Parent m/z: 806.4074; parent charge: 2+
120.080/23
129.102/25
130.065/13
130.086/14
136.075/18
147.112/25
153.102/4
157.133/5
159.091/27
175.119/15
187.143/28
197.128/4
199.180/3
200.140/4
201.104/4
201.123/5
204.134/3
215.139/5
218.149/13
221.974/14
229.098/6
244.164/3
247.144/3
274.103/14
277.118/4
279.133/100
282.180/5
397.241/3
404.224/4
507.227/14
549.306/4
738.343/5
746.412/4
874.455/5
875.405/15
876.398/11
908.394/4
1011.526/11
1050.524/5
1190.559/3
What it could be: {"SGEVDLHQLASAWAK": 0.99}
Calculated mass: 1610.8053 Da
Mass error: -3.1 ppm
Explained intensity: 33%
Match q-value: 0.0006
Taxon: Mus musculus
Order not shown by the fragments: S1-E3, V4-L6, L9-A10, S11-A12
What each peak is: 147.11 y1, 218.15 y2, 404.22 y3, 746.41 y7, 1011.53 y9, 274.10 b3, 738.34 b7, 1050.52 b10, 129.10 y1-H2O, 130.09 y1-NH3, 200.14 y2-H2O, 201.12 y2-NH3, 1190.56 b12-H2O, 159.09 immonium W

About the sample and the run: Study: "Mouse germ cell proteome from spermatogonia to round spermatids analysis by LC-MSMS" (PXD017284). Species of origin: Mus musculus. Conditions of this sample: material: male germ cells; fraction: fraction 3. Protein digestion was performed with trypsin. Spectra from Q Exactive HF, fragmentation method HCD.